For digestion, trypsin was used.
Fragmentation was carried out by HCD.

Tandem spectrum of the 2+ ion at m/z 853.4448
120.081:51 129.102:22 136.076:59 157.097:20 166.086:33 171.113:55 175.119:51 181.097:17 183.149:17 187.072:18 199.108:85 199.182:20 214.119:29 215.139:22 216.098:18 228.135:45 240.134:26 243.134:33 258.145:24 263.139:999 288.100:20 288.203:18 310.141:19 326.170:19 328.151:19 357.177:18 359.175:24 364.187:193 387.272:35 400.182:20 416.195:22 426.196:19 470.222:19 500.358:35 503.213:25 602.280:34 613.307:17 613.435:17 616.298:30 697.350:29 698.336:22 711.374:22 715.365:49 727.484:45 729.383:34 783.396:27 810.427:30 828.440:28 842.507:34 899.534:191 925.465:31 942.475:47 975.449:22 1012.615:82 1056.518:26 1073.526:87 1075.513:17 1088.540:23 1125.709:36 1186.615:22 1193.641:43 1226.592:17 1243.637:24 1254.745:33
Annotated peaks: 120.081 Imm-F, 129.102 a2, 157.097 b2, 166.086 y1, 171.113 int. LG, 181.097 int. TP-18, 199.108 int. TP, 216.098 int. GAS, 228.135 b3, 240.134 int. GVT-18, 258.145 int. GVT, 263.139 y2, 359.175 int. LNM, 364.187 y3, 416.195 int. NMLG, 426.196 b5-18, 602.280 b7, 697.350 b8-18, 715.365 b8, 828.440 b9, 925.465 b10-17, 1073.526 b11, 1186.615 b12, 1243.637 b13
Best hit: VGASESALLNMLGVTPF - 99%
Chemical formula: C76H124N18O24S
Monoisotopic mass: 1704.8757 Da
Explained intensity: 60%
Neutral mass: 1704.875 Da